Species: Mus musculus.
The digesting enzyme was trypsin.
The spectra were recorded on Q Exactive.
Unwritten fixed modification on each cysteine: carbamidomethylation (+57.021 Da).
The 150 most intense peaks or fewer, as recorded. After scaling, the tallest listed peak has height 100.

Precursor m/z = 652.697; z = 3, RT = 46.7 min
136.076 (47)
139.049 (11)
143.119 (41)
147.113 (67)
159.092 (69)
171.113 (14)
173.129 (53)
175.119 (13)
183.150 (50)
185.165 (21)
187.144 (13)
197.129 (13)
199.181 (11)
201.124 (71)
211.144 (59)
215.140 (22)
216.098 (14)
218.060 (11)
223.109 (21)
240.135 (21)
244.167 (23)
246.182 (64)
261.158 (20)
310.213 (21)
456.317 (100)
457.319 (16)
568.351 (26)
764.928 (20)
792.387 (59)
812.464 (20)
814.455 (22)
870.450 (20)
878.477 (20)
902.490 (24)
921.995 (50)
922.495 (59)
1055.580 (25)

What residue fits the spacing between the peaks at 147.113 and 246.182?
The peaks are 99.069 apart, matching valine (V) with residue mass 99.068.

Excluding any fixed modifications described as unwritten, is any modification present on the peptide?
No, none to report.

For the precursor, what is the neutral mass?
Neutral mass = 3 × (m/z − 1.00728) = 1955.069 Da.

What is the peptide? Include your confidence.
LSQVLRDLEEESTPIVK
Match confidence: secure, 99%

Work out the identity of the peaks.
y1 at 147.11 | a2 at 173.13 | int(PI-CO) at 183.15 | b2 at 201.12 | int(PI) at 211.14 | int(SQ) at 216.10 | y2 at 246.18 | int(PIV) at 310.21 | y4 at 456.32 | y4 isotope at 457.32 | b7 at 812.46 | y14++ at 814.46 | y15++ at 878.48 | y8 at 902.49 | y16++ at 922.00 | y16++ isotope at 922.50

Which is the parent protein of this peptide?
Endoplasmic reticulum transmembrane helix translocase (Atp13a1, Q9EPE9), residues 930 to 946; the same sequence is also encoded elsewhere (other genes: 1).

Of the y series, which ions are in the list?
y1, y2, y4, y8, y14, y15 and y16.

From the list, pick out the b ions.
b2 and b7.

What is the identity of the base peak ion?
Peak at m/z 456.317, assigned y4: the last 4 residues (PIVK), charge 1+.